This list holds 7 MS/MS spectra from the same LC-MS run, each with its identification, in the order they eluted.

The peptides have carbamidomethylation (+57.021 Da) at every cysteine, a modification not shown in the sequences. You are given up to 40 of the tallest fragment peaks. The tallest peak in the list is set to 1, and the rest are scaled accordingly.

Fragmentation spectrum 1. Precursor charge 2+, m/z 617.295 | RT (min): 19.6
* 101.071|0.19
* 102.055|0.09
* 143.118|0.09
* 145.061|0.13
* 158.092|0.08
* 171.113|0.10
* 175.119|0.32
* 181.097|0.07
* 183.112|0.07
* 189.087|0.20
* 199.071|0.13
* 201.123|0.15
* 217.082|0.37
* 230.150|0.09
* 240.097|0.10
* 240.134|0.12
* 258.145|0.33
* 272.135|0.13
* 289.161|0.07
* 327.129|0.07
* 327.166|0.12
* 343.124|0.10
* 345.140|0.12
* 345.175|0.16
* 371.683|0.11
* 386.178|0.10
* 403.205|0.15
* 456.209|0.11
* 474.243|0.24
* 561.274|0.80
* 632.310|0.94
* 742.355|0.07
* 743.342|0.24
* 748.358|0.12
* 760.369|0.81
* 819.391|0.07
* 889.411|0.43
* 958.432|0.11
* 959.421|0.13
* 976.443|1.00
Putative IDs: {"SGISEQASANNR": 0.99}
Modified residues: none
Formula: C47H80N18O21
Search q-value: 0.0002
Measured neutral mass: 1232.575 Da
Ions assigned:
| m/z | ion |
|---|---|
| 976.443 | y9 |
| 632.310 | y6 |
| 760.369 | y7 |
| 561.274 | y5 |
| 889.411 | y8 |
| 217.082 | int. SE |
| 258.145 | b3 |
| 175.119 | y1 |
| 474.243 | y4 |
| 743.342 | y7-NH3 |
| 189.087 | int. SE-CO |
| 101.071 | Imm-Q |
| 345.175 | b4 |
| 201.123 | int. IS |
| 403.205 | y3 |
| 959.421 | y9-NH3 |
| 199.071 | int. SE-H2O |
| 145.061 | b2 |
| 272.135 | y2-NH3 |
| 345.140 | int. SEQ |
| 327.166 | b4-H2O |
| 240.134 | b3-H2O |
| 456.209 | b5-H2O |
| 371.683 | y7-H2O++ |
| 958.432 | y9-H2O |
| 171.113 | int. GI |
| 386.178 | y3-NH3 |
| 143.118 | int. GI-CO |
| 230.150 | a3 |
| 102.055 | Imm-E |
| 158.092 | y1-NH3 |
| 183.112 | int. IS-H2O |
| 327.129 | int. SEQ-H2O |
| 289.161 | y2 |
| 742.355 | y7-H2O |

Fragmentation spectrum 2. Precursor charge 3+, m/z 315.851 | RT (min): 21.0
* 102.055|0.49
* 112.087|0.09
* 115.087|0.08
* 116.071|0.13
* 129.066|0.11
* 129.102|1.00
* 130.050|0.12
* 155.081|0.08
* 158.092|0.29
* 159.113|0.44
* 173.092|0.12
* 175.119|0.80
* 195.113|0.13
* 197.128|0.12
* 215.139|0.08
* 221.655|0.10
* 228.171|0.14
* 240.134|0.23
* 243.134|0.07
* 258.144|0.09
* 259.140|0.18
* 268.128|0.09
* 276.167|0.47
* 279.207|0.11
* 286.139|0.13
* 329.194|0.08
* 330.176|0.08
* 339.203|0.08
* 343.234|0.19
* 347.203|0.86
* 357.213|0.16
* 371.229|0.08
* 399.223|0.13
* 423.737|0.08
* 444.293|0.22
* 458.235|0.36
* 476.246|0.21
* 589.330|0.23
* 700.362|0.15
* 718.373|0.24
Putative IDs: {"VKELEATR": 0.99}
Modified residues: none
Formula: C40H72N12O14
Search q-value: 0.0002
Measured neutral mass: 944.531 Da
Ions assigned:
| m/z | ion |
|---|---|
| 347.203 | y3 |
| 175.119 | y1 |
| 102.055 | Imm-E |
| 276.167 | y2 |
| 458.235 | y4-H2O |
| 158.092 | y1-NH3 |
| 718.373 | y6 |
| 240.134 | int. KE-H2O |
| 589.330 | y5 |
| 476.246 | y4 |
| 259.140 | y2-NH3 |
| 357.213 | b3 |
| 700.362 | y6-H2O |
| 228.171 | b2 |
| 173.092 | int. AT |
| 112.087 | Imm-R-NH3 |
| 258.144 | int. KE |
| 423.737 | y7++ |
| 329.194 | y3-H2O |
| 215.139 | int. EL-CO |
| 330.176 | y3-NH3 |
| 155.081 | int. AT-H2O |
| 339.203 | b3-H2O |
| 371.229 | int. KEL |
| 243.134 | int. EL |

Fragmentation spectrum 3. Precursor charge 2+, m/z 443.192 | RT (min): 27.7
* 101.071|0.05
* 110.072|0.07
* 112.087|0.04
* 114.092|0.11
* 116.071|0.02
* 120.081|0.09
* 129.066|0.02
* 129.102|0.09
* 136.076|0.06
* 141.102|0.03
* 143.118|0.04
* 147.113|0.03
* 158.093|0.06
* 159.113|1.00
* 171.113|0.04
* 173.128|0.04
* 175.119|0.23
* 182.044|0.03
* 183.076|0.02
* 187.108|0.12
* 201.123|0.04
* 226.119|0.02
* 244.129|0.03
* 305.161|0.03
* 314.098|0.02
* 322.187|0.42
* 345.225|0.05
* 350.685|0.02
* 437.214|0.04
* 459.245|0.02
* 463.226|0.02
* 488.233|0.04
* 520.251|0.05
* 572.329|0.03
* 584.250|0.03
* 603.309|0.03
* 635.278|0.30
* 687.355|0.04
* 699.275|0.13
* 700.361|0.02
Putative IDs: {"SVDM(ox)DFR": 0.99}
Modified residues: oxidation on M4
Formula: C36H56N10O14S
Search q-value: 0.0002
Measured neutral mass: 884.369 Da
Ions assigned:
| m/z | ion |
|---|---|
| 159.113 | a2 |
| 322.187 | y2 |
| 635.278 | y5-CH4SO |
| 175.119 | y1 |
| 699.275 | y5 |
| 187.108 | b2 |
| 120.081 | Imm-F |
| 158.093 | y1-NH3 |
| 520.251 | y4-CH4SO |
| 437.214 | y3 |
| 112.087 | Imm-R-NH3 |
| 584.250 | y4 |
| 305.161 | y2-NH3 |

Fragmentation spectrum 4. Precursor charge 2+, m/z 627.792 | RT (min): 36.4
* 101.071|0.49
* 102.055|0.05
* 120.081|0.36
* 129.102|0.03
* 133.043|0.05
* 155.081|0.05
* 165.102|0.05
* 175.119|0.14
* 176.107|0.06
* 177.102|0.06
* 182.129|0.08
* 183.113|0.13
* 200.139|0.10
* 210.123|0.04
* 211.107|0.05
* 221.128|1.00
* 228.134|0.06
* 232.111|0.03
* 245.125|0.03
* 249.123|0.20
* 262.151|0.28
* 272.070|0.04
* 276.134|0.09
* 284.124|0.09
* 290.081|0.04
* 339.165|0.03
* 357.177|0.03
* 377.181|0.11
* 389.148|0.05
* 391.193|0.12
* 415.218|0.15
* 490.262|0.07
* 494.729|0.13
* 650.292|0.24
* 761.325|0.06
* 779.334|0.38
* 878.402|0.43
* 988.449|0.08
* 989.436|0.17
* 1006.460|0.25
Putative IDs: {"TFQVECVESR": 0.99}
Modified residues: only the fixed ones
Formula: C52H83N15O19S
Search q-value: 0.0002
Measured neutral mass: 1253.569 Da
Ions assigned:
| m/z | ion |
|---|---|
| 221.128 | a2 |
| 101.071 | Imm-Q |
| 878.402 | y7 |
| 779.334 | y6 |
| 120.081 | Imm-F |
| 262.151 | y2 |
| 1006.460 | y8 |
| 650.292 | y5 |
| 249.123 | b2 |
| 989.436 | y8-NH3 |
| 175.119 | y1 |
| 494.729 | y8-H2O++ |
| 391.193 | y3 |
| 377.181 | b3 |
| 200.139 | int. QV-CO |
| 276.134 | int. FQ |
| 988.449 | y8-H2O |
| 490.262 | y4 |
| 228.134 | int. QV |
| 761.325 | y6-H2O |
| 133.043 | Imm-C(cam) |
| 389.148 | int. VEC |
| 102.055 | Imm-E |
| 290.081 | int. EC |
| 272.070 | int. EC-H2O |
| 357.177 | int. QVE |
| 245.125 | y2-NH3 |
| 339.165 | int. QVE-H2O |

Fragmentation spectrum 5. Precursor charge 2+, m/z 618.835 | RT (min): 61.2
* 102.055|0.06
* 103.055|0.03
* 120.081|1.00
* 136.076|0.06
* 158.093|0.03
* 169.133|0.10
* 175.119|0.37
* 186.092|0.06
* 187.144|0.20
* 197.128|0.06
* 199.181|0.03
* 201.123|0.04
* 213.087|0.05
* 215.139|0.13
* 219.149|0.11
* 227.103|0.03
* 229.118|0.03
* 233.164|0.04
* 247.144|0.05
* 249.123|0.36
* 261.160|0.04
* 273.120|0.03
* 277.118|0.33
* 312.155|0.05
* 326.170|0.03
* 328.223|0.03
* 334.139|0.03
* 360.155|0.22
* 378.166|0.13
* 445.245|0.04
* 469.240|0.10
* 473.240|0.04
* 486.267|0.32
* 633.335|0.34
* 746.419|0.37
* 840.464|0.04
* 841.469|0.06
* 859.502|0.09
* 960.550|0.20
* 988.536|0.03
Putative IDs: {"FETILFPVDR": 0.99}
Modified residues: none
Formula: C59H89N13O16
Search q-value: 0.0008
Measured neutral mass: 1235.655 Da
Ions assigned:
| m/z | ion |
|---|---|
| 120.081 | Imm-F |
| 746.419 | y6 |
| 175.119 | y1 |
| 249.123 | a2 |
| 633.335 | y5 |
| 277.118 | b2 |
| 486.267 | y4 |
| 360.155 | b3-H2O |
| 187.144 | int. TI-CO |
| 960.550 | y8 |
| 215.139 | int. TI |
| 378.166 | b3 |
| 469.240 | y4-NH3 |
| 169.133 | int. PV-CO |
| 859.502 | y7 |
| 102.055 | Imm-E |
| 197.128 | int. PV |
| 312.155 | int. PVD |
| 261.160 | int. LF |
| 233.164 | int. LF-CO |
| 473.240 | b4-H2O |
| 328.223 | int. TIL |
| 273.120 | y2-NH3 |
| 158.093 | y1-NH3 |

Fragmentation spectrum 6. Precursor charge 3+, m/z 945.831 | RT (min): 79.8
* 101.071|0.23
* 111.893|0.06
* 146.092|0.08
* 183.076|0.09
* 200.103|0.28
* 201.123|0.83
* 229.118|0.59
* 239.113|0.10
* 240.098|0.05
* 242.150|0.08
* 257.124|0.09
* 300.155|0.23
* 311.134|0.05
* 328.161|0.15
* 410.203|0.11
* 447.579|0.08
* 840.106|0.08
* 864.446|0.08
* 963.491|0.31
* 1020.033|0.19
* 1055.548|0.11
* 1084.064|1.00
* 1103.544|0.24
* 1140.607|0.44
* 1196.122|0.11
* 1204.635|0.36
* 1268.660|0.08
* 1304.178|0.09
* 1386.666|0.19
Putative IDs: {"DIAQQLGAIAQALRPADESLGFGPSPGR": 0.90}
Modified residues: none
Formula: C123H199N37O40
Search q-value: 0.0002
Measured neutral mass: 2834.471 Da
Ions assigned:
| m/z | ion |
|---|---|
| 1084.064 | y22++ |
| 201.123 | a2 |
| 229.118 | b2 |
| 1140.607 | y23++ |
| 1204.635 | y24++ |
| 963.491 | y19++ |
| 200.103 | y4-NH3++ |
| 1103.544 | y11 |
| 300.155 | b3 |
| 101.071 | Imm-Q |
| 1386.666 | y14 |
| 1020.033 | y20++ |
| 328.161 | int. AQQ |
| 1196.122 | y24-NH3++ |
| 410.203 | b4-H2O |
| 1055.548 | y21++ |
| 1304.178 | y26++ |
| 257.124 | int. QQ |
| 242.150 | int. QL |
| 1268.660 | y25++ |

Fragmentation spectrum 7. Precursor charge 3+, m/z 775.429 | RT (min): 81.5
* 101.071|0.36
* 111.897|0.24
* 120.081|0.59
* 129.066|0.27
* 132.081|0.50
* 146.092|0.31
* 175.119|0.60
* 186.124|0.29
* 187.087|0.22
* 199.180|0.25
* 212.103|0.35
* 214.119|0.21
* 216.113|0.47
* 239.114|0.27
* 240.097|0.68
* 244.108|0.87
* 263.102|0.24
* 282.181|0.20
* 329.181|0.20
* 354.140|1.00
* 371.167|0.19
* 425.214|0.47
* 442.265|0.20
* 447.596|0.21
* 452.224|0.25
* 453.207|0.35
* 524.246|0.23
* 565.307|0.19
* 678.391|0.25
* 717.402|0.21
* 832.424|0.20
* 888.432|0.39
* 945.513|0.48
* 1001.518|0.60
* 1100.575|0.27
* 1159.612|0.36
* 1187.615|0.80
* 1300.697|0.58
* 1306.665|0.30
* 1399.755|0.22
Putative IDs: {"QQNVLIASAVISVLNHLYGER": 0.90}
Modified residues: none
Formula: C103H170N30O31
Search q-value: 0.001
Measured neutral mass: 2323.265 Da
Ions assigned:
| m/z | ion |
|---|---|
| 354.140 | b3-NH3 |
| 1187.615 | y10 |
| 240.097 | b2-NH3 |
| 1001.518 | y8 |
| 175.119 | y1 |
| 1300.697 | y11 |
| 888.432 | y7 |
| 101.071 | a1 |
| 453.207 | b4-NH3 |
| 186.124 | int. NV-CO |
| 1100.575 | y9 |
| 239.114 | b2-H2O |
| 452.224 | b4-H2O |
| 678.391 | b6-H2O |
| 524.246 | y4 |
| 1399.755 | y12 |
| 214.119 | int. NV |
| 329.181 | int. ASAV |
| 371.167 | b3 |
| 565.307 | b5-H2O |

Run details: Species of origin: Synechococcus elongatus PCC 7942 = FACHB-805. The study examines how thylakoid membranes and photosynthetic complexes are formed in the cyanobacterium Synechococcus elongatus PCC 7942. Thylakoid biogenesis was modulated by light: cultures were grown 14 days under growth light or high light, then the high-light culture was moved to low light for 5 days. Thylakoid membrane proteomes were compared across these stages by label-free quantification. Isolated thylakoid membranes digested in-solution with trypsin (Rapigest, ammonium bicarbonate), C18 StageTip desalting; nanoLC-MS/MS on a Q Exactive in data-dependent top-10 mode; label-free quantification in Progenesis QI. Sample conditions: strain: PCC 7942; material: isolated thylakoid membranes; genotype: wild type; medium: BG11; treatment: growth light (40 µmol photons m-2 s-1); time: 14 days. The peptides result from digestion with trypsin. The mass spectrometer used for acquisition was Q Exactive.